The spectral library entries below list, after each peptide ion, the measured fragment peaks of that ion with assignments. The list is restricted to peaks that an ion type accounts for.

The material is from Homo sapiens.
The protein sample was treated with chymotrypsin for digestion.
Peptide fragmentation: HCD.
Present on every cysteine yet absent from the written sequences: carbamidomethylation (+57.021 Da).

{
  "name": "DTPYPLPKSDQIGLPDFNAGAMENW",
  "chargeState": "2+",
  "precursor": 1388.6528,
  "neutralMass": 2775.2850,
  "ions": [[205.097,81,"y1"],[233.129,129,"int(PY-CO)"],[261.091,74,"int(ME)"],[261.124,139,"int(PY)"],[296.125,141,"b3-H2O"],[302.114,128,"y2-NH3"],[314.135,81,"b3"],[319.141,350,"y2"],[375.134,128,"int(MEN)"],[430.173,86,"y3-H2O"],[448.184,108,"y3"],[449.204,94,"a4"],[471.261,145,"int(PYPL)"],[474.200,137,"int(PDFN)"],[477.199,112,"b4"],[545.237,199,"int(PDFNA)"],[579.224,139,"y4"],[602.258,77,"int(PDFNAG)"],[669.358,281,"int(PKSDQI)"],[687.336,90,"b6"],[690.257,110,"y6-NH3"],[707.283,120,"y6"],[778.320,166,"y7"],[892.364,108,"y8"],[1035.514,102,"b19++"],[1039.432,75,"y9"],[1114.543,117,"b10"],[1233.501,106,"y11-H2O"],[1234.490,206,"y11-NH3"],[1242.602,114,"b11"],[1251.512,999,"y11"],[1355.687,308,"b12"],[1364.594,70,"y12"],[1412.709,109,"b13"],[1421.616,142,"y13"],[1497.796,118,"a14"],[1507.782,99,"b14-H2O"],[1525.791,840,"b14"]]
}
Confidence: firm

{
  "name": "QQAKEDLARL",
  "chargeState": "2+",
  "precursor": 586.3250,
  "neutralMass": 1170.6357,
  "ions": [[132.102,376,"y1"],[239.114,152,"b2-H2O"],[240.098,231,"b2-NH3"],[257.125,281,"b2"],[359.241,375,"y3"],[422.749,146,"y7++"],[472.325,587,"y4"],[513.292,204,"y9-H2O++"],[577.321,485,"prec-H2O++"],[577.818,999,"prec-NH3++"],[716.395,713,"y6"],[844.490,406,"y7"],[915.527,486,"y8"],[916.530,530,"y8 isotope"],[1043.585,265,"y9"]]
}
Confidence: firm

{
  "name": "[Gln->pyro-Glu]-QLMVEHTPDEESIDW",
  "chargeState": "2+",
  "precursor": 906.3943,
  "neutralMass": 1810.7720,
  "ions": [[159.092,182,"imm W"],[173.129,64,"int(SI-CO)"],[201.124,72,"int(SI)"],[205.098,407,"y1"],[229.119,70,"int(VE)"],[239.115,25,"int(HT)"],[302.115,192,"y2-H2O"],[316.152,126,"int(SID)"],[320.125,999,"y2"],[356.165,167,"b3"],[427.239,70,"a4"],[433.210,27,"y3"],[445.195,23,"int(ESID)"],[455.234,96,"b4"],[471.174,25,"int(PDEE)"],[582.258,23,"b10++"],[584.277,25,"b5"],[681.289,30,"b12-H2O++"],[693.342,50,"a6"],[721.336,206,"b6"],[794.390,69,"a7"],[804.374,40,"b7-H2O"],[822.384,635,"b7"],[897.391,27,"prec-H2O++"],[1016.454,26,"b9-H2O"],[1034.464,181,"b9"],[1145.496,33,"b10-H2O"],[1163.507,242,"b10"],[1264.555,27,"a11"],[1274.540,50,"b11-H2O"],[1292.550,306,"b11"],[1351.588,27,"a12"],[1361.572,484,"b12-H2O"],[1379.583,276,"b12"],[1456.641,34,"y12"],[1464.671,75,"a13"],[1474.656,233,"b13-H2O"],[1492.666,147,"b13"],[1589.683,44,"b14-H2O"],[1607.693,260,"b14"]]
}
Confidence: firm

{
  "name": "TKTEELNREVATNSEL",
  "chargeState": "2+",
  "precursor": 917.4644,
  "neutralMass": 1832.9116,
  "ions": [[230.151,597,"b2"],[243.135,242,"y2-H2O"],[634.307,181,"y6"],[636.336,190,"b11++"],[686.860,213,"b12++"],[743.881,467,"b13++"],[778.392,243,"b14-H2O++"],[778.891,258,"b14-NH3++"],[787.398,493,"b14++"],[842.914,410,"b15-H2O++"],[843.412,518,"b15-NH3++"],[851.919,721,"b15++"],[908.461,416,"prec-H2O++"],[908.960,686,"prec-NH3++"],[1101.558,295,"b9"],[1172.631,257,"a10"],[1200.626,999,"b10"],[1245.649,232,"y11"],[1271.664,786,"b11"],[1372.714,283,"b12"],[1374.696,225,"y12"],[1503.734,193,"y13"],[1604.782,610,"y14"]]
}
Confidence: firm

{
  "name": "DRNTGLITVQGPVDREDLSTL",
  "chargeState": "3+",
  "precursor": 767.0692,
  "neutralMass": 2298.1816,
  "ions": [[173.129,142,"int(TV-CO)"],[189.087,172,"int(ST)"],[201.124,192,"int(TV)"],[215.139,269,"y2-H2O"],[233.150,871,"y2"],[427.231,275,"b8-H2O++"],[436.237,188,"b8++"],[476.766,130,"b9-H2O++"],[578.312,123,"b11++"],[657.334,413,"b6"],[770.418,463,"b7"],[853.455,455,"b8-H2O"],[871.466,497,"b8"],[876.458,105,"b16++"],[933.972,999,"b17++"],[942.540,117,"a9"],[970.535,388,"b9"],[990.514,551,"b18++"],[1025.025,503,"b19-H2O++"],[1034.030,587,"b19++"],[1075.549,143,"b20-H2O++"],[1084.554,153,"b20++"],[1085.055,222,"b20++ isotope"],[1098.594,279,"b10"],[1144.588,457,"y10"],[1155.615,277,"b11"],[1201.610,792,"y11"],[1312.644,210,"y12-NH3"],[1329.669,280,"y12"]]
}
Confidence: firm